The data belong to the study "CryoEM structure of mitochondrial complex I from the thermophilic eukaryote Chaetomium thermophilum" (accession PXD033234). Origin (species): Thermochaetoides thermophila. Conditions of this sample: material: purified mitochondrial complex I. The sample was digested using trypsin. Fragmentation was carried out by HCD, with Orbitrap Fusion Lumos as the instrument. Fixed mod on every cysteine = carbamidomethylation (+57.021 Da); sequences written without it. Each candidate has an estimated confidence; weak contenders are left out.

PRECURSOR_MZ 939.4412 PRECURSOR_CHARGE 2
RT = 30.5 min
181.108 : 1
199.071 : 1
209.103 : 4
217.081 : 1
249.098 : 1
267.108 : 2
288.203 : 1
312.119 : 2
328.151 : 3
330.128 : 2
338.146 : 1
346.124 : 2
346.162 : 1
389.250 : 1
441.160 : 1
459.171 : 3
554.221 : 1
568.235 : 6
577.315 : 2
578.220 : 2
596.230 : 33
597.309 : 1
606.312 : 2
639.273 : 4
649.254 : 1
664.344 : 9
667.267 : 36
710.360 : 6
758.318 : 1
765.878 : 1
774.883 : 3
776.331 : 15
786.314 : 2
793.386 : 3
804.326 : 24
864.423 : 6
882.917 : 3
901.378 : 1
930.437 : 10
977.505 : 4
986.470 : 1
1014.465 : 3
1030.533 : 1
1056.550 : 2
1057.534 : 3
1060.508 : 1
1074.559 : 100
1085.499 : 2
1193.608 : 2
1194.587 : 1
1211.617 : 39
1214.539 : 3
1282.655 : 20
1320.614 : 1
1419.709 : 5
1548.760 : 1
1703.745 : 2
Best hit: [Acetyl]-ASEEHAHPLAESGMTIR (99%)
Mods: acetylation on the N-terminus
Molecular formula: C78H124N24O28S
Monoisotopic mass: 1876.8738 Da
Explained intensity: 97%
Bond coverage: 13 of 16
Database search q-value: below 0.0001
Protein match: Mitochondrial inner membrane protein oxa1-like protein (CTHT_0069130, G0SH89)
Protein's organism: Chaetomium thermophilum
Order taken from the database: S2-E3, G13-M14, I16-R17
Matched peaks: 181.11 int(HA-CO), 199.07 int(SE-H2O), 209.10 int(HA), 217.08 int(SE), 249.10 int(EH-H2O), 267.11 int(EH), 288.20 y2, 312.12 b3-H2O, 330.13 b3, 338.15 int(EHA), 346.12 int(SEE), 346.16 int(HAH), 389.25 y3, 441.16 b4-H2O, 459.17 b4, 568.24 a5, 577.32 y5, 578.22 b5-H2O, 596.23 b5, 597.31 y11-H2O++, 606.31 y11++, 639.27 a6, 649.25 b6-H2O, 664.34 y6, 667.27 b6, 710.36 y13++, 765.88 y14-H2O++, 774.88 y14++, 776.33 a7, 786.31 b7-H2O, 793.39 y7, 804.33 b7, 864.42 y8, 882.92 y16++, 901.38 b8, 930.44 parent-H2O++, 977.51 y9, 986.47 a9, 1014.47 b9, 1056.55 y10-H2O, 1057.53 y10-NH3, 1074.56 y10, 1085.50 b10, 1193.61 y11-H2O, 1194.59 y11-NH3, 1211.62 y11, 1214.54 b11, 1282.66 y12, 1419.71 y13, 1548.76 y14